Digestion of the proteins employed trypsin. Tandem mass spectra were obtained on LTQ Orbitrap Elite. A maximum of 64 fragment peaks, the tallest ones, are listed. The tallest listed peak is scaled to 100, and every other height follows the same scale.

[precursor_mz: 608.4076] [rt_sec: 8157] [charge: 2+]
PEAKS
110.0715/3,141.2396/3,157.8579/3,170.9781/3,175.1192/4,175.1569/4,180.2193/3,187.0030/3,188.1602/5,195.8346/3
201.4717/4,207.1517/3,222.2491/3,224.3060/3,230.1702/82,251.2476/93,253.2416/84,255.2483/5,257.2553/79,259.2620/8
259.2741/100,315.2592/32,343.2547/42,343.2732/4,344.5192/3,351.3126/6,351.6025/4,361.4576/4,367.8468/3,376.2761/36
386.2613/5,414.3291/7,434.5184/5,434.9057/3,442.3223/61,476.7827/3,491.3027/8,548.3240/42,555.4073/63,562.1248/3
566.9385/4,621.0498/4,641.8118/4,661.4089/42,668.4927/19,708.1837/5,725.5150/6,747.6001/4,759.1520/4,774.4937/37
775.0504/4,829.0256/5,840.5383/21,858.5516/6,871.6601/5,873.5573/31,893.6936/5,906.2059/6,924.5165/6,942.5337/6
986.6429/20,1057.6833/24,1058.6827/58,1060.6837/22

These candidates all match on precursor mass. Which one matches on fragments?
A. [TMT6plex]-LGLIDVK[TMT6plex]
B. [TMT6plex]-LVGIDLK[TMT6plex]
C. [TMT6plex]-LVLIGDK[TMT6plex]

C
Matched b and y ions: 4 for A, 6 for B and 12 for C.

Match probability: 0.99
Identified fragments: 230.1702 [cleaved tag], 315.2592 [a1], 343.2547 [b1], 376.2761 [y1], 414.3291 [a2], 442.3223 [b2], 491.3027 [y2], 548.3240 [y3], 555.4073 [b3], 661.4089 [y4], 668.4927 [b4], 725.5150 [b5], 774.4937 [y5], 840.5383 [b6], 873.5573 [y6]